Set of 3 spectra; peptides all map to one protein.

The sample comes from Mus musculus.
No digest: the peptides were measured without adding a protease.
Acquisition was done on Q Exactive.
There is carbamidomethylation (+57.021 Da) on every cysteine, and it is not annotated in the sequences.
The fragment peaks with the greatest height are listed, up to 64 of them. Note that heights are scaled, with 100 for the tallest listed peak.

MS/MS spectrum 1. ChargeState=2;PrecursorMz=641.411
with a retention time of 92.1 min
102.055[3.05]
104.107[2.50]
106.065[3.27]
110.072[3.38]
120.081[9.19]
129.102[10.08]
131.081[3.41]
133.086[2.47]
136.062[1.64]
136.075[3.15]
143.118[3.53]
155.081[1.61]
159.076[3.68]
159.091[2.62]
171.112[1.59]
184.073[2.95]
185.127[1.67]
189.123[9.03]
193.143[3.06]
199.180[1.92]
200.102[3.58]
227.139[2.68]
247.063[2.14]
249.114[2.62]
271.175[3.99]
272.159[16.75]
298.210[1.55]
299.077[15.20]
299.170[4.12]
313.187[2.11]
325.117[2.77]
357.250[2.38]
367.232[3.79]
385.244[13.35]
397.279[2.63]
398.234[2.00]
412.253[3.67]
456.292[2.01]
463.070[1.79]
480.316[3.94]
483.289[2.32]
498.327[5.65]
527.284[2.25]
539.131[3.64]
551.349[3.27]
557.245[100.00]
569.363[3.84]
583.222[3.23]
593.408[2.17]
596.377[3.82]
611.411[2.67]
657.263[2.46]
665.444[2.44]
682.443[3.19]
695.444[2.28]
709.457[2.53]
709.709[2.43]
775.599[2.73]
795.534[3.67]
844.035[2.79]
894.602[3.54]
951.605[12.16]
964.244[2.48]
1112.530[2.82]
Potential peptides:
1) SALLILALVGAAVA | almost certain
Annotation:
272.159 → b3
385.244 → b4
951.605 → b10
189.123 → y2
498.327 → b5
299.170 → int(VGAA)
480.316 → b5-H2O
367.232 → b4-H2O
159.076 → b2
795.534 → b8
200.102 → int(GAA)
894.602 → b9
131.081 → a2
682.443 → b7
611.411 → b6
397.279 → int(LALV)
357.250 → a4
593.408 → b6-H2O
313.187 → y4-H2O
171.112 → y2-H2O
298.210 → int(ALL)

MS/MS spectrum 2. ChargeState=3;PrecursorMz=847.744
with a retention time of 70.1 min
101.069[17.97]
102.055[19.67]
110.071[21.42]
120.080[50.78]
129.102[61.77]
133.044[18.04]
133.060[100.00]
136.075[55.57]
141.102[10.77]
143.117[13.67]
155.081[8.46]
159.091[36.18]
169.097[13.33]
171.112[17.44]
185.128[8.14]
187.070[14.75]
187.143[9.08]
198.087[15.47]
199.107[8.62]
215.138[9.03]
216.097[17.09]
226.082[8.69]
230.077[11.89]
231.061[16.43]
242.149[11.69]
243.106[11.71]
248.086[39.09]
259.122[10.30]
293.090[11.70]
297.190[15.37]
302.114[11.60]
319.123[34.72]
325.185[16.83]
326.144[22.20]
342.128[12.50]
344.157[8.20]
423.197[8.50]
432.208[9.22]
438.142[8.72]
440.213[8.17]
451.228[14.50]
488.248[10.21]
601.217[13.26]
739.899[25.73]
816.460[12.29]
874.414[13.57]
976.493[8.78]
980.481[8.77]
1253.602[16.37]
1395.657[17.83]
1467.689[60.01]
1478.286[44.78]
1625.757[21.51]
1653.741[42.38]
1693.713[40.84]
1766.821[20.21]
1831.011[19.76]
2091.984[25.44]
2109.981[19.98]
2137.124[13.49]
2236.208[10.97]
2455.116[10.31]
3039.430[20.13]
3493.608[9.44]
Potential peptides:
1) APGVYTKVCNYVDWIQNTIADN | almost certain
Annotation:
133.060 → y1
1467.689 → b13
136.075 → Imm-Y
248.086 → y2
159.091 → Imm-W
319.123 → y3
2091.984 → b18-H2O
326.144 → int(QNT-H2O)
2109.981 → b18
133.044 → Imm-C(cam)
101.069 → Imm-Q
216.097 → int(NT)
325.185 → b4
231.061 → y2-NH3
1253.602 → b11
198.087 → int(NT-H2O)
297.190 → a4
187.070 → int(AD)
169.097 → b2
816.460 → b8
230.077 → y2-H2O
243.106 → int(QN)
242.149 → int(IQ)
302.114 → int(DW)
141.102 → a2
488.248 → b5
432.208 → y4
187.143 → int(TI-CO)
215.138 → int(TI)
976.493 → b9
438.142 → int(CNY)
155.081 → int(PG)
344.157 → int(QNT)
185.128 → int(IA)

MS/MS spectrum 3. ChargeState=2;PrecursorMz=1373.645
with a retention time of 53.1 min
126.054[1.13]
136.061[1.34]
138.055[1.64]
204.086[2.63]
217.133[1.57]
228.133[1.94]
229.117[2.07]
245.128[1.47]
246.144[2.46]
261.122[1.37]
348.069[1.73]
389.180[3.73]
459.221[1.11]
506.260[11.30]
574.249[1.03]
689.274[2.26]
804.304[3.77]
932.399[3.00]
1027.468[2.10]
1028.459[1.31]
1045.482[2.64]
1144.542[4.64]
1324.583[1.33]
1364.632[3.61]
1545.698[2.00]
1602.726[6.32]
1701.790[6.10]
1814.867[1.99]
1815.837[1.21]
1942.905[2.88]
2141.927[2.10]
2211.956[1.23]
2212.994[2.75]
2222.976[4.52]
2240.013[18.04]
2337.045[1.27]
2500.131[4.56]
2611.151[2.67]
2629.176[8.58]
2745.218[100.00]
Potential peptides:
1) FPVDDDDKIVGGYTCRESSVPYQV | almost certain
Annotation:
506.260 → y4
2629.176 → b23
1602.726 → y14
1701.790 → y15
1144.542 → b10
2222.976 → b20-H2O
804.304 → b7
389.180 → int(PYQ)
1364.632 → prec-H2O++
932.399 → b8
2611.151 → b23-H2O
1045.482 → b9
246.144 → y2
689.274 → b6
2141.927 → b19
1027.468 → b9-H2O
229.117 → y2-NH3
1545.698 → y13
1814.867 → y16
228.133 → y2-H2O
217.133 → a2
245.128 → b2
1028.459 → b9-NH3
459.221 → b4
574.249 → b5

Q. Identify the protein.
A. Anionic trypsin-2 (Prss2, P07146).

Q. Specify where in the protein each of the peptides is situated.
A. SALLILALVGAAVA (2-15), FPVDDDDKIVGGYTCRESSVPYQV (16-39), APGVYTKVCNYVDWIQNTIADN (225-246).

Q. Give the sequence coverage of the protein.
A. 24% of the protein: 60 of 246 residues.